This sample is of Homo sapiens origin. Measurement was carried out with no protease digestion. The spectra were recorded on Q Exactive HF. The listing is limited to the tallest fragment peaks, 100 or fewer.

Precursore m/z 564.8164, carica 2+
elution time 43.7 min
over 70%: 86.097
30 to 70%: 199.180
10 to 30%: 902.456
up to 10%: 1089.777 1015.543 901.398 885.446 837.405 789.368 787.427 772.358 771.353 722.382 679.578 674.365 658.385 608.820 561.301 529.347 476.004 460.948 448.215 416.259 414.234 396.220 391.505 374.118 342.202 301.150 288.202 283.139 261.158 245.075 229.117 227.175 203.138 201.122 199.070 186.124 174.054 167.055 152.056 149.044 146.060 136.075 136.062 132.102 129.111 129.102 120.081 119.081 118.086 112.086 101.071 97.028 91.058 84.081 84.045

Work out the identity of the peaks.
84.045  immonium E-H2O
86.097  immonium L/I
101.071  immonium Q
112.086  immonium R-NH3
132.102  y(1)
199.180  a(2)
201.122  int LD-CO
227.175  b(2)
229.117  int LD
245.075  int DE
288.202  y(2)
342.202  b(3)
374.118  int DEE
416.259  y(3)
529.347  y(4)
658.385  y(5)
787.427  y(6)
902.456  y(7)
1015.543  y(8)

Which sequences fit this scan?
- LLDEELQRL, probability 99%

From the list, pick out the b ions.
b2 and b3.

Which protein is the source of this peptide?
Plectin (PLEC, Q15149), residues 2341 to 2349.

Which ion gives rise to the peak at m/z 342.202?
The ion b(3) accounts for m/z 342.202: the first 3 residues (LLD), charge 1+.